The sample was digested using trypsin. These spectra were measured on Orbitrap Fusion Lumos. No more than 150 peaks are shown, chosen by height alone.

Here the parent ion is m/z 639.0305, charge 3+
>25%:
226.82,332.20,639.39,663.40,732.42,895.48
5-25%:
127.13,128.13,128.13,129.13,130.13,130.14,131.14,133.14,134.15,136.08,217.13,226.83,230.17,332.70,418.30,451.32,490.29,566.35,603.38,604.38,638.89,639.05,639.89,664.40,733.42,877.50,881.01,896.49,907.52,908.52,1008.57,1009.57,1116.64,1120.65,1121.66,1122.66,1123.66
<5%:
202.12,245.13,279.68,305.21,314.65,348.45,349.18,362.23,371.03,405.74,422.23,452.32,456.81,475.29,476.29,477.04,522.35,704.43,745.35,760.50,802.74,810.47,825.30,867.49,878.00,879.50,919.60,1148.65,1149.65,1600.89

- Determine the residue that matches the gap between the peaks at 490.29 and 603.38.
  With a residue mass of 113.08, leucine or isoleucine (L/I) matches the gap of 113.09.

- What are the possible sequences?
  (+304.21)-GQIEYIPFPDK(+304.21) (99%)

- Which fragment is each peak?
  {"127.13": "reporter ion", "128.13": "reporter ion", "128.13": "reporter ion", "129.13": "reporter ion", "130.13": "reporter ion", "130.14": "reporter ion", "131.14": "reporter ion", "133.14": "reporter ion", "134.15": "reporter ion", "136.08": "imm Y", "217.13": "int(PF-CO)", "245.13": "int(PF)", "305.21": "tag ion", "332.20": "y(3)++", "332.70": "y(3)++ M+1", "362.23": "b(1)", "405.74": "y(4)++", "451.32": "y(1)", "452.32": "y(1) M+1", "490.29": "b(2)", "566.35": "y(2)", "603.38": "b(3)", "604.38": "b(3) M+1", "663.40": "y(3)", "664.40": "y(3) M+1", "704.43": "a(4)", "732.42": "b(4)", "733.42": "b(4) M+1", "810.47": "y(4)", "867.49": "a(5)", "895.48": "b(5)", "896.49": "b(5) M+1", "907.52": "y(5)", "908.52": "y(5) M+1", "1008.57": "b(6)", "1009.57": "b(6) M+1"}

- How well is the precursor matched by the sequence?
  Error -2.7 ppm vs. calculated m/z 639.0322.

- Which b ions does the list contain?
  b1, b2, b3, b4, b5 and b6.

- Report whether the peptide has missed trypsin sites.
  None were missed.

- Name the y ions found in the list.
  y1, y2, y3, y4 and y5.